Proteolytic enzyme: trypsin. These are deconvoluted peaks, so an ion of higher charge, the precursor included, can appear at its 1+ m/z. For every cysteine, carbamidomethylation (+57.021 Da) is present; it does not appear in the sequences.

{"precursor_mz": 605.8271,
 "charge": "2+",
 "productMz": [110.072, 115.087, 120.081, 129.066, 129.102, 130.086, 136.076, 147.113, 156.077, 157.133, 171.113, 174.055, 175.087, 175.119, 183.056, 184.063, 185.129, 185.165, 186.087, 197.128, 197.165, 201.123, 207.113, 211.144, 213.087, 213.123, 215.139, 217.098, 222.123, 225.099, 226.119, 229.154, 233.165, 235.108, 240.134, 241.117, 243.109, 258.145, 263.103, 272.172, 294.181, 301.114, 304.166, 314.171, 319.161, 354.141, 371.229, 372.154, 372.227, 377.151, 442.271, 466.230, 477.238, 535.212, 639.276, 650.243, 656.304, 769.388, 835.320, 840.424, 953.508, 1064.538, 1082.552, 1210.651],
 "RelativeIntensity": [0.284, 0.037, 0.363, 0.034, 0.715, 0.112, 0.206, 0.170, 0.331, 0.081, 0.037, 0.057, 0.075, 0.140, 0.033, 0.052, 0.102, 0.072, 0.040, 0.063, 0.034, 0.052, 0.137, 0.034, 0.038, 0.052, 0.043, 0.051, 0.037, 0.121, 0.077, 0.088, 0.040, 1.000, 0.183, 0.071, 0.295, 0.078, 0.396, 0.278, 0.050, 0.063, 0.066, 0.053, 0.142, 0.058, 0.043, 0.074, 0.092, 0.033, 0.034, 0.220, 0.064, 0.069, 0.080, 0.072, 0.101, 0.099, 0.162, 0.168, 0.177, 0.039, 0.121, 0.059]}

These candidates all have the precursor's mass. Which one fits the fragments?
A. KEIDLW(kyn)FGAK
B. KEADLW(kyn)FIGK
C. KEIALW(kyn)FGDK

Answer: C (KEIALW(kyn)FGDK).

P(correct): 90%
Ions assigned: 147.113 is y1 | 319.161 is y3 | 466.230 is y4 | 656.304 is y5 | 769.388 is y6 | 840.424 is y7 | 953.508 is y8 | 1082.552 is y9 | 258.145 is b2 | 371.229 is b3 | 442.271 is b4 | 1064.538 is b9 | 129.102 is y1-18 | 130.086 is y1-17 | 639.276 is y5-17 | 240.134 is b2-18 | 241.117 is b2-17 | 1210.651 is p | 314.171 is int(EIA) | 120.081 is Imm-F